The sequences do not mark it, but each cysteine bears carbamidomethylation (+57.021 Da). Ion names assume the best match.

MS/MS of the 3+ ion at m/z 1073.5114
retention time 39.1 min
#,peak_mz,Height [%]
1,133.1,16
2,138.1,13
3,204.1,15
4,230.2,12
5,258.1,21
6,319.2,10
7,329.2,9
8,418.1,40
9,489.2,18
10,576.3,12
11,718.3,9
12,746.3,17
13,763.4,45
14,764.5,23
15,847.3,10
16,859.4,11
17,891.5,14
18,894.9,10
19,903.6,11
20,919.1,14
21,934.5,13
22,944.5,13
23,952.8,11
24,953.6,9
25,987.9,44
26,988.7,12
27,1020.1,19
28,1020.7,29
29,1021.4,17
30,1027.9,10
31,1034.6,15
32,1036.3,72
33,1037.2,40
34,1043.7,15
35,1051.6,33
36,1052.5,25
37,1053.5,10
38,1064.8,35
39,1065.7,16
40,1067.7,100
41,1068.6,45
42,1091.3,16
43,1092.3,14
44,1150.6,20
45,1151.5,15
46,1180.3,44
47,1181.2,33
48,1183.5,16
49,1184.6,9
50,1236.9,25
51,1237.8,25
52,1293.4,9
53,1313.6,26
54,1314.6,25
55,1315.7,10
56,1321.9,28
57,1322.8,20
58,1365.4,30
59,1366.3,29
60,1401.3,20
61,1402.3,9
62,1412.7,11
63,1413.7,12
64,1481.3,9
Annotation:
133.1 → a1
230.2 → a2
258.1 → b2
319.2 → y3
418.1 → b3
489.2 → b4
576.3 → b5
746.3 → b7
763.4 → y7
764.5 → y7 M+1
847.3 → b15 2+
859.4 → b8
891.5 → y8
903.6 → b16 2+
919.1 → y16 2+
934.5 → y25 3+ or b24 3+
987.9 → y17 2+ or y26 3+
1020.1 → y27 3+
1034.6 → b18 2+
1036.3 → y18 2+
1051.6 → y9
1052.5 → y9 M+1
1150.6 → y10
1151.5 → y10 M+1
1180.3 → y20 2+
1236.9 → y21 2+
1293.4 → y22 2+
1313.6 → y11
1314.6 → y11 M+1
1321.9 → y23 2+
1365.4 → y24 2+
1412.7 → y12
1413.7 → y12 M+1
Rank 1: CPCASGLLCQPHSHSLVYVCKPTFVGSR with an M+1 precursor
Certainty: high, 90%
Chemical formula: C138H217N41O40S4 | Bonds covered: 18 of 27 | Protein match: Dickkopf-related protein 3 (DKK3, Q9UBP4)

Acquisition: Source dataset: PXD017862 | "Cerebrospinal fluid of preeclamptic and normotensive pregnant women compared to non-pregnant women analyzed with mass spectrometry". The material is from Homo sapiens. The study asks whether pregnancy-related proteins in cerebrospinal fluid are associated with preeclampsia. CSF collected at spinal anesthesia from preeclamptic women, normotensive pregnant women and non-pregnant women was compared by label-free proteomics. Conditions of this sample: material: cerebrospinal fluid; clinical group: non-pregnant. The protease used was trypsin. For these measurements the instrument was Orbitrap Fusion Lumos and fragmentation was done by HCD. Expect fragment mass errors of up to 0.5 m/z.